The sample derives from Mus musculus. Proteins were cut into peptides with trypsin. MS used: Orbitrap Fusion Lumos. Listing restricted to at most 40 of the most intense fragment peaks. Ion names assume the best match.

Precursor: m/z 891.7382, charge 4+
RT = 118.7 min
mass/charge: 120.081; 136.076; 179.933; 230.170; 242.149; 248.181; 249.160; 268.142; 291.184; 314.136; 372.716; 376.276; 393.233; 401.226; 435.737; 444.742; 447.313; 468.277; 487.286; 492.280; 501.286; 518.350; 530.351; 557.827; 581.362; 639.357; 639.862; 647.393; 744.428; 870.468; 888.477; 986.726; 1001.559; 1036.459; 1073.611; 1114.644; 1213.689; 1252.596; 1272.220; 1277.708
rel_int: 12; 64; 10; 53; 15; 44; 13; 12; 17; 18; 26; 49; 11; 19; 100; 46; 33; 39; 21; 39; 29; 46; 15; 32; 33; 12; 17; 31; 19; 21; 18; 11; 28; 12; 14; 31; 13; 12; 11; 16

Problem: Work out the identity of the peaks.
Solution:
376.276	y1 +K(tmt)
447.313	y2 +A
518.350	y3 +A
647.393	y4 +E
1073.611	y8
468.277	b2 +(tmt)-TH
581.362	b3 +L
291.184	b3^2
744.428	b4 +Y
372.716	b4^2
401.226	b5^2 +G
888.477	b6 +S
444.742	b6^2
1001.559	b7 +L
501.286	b7^2
1114.644	b8 +L
557.827	b8^2
1277.708	b9 +Y
639.357	b9^2
870.468	b6-18
435.737	b6-18^2
492.280	b7-18^2
242.149	int. LQ
314.136	int. PDT
136.076	Imm-Y
230.170	tag ion
639.862	b9^2 isotope

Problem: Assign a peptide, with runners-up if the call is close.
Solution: (tmt)-THLYGSLLYYLQIAQRPDEPDTLEAAK(tmt) (0.99)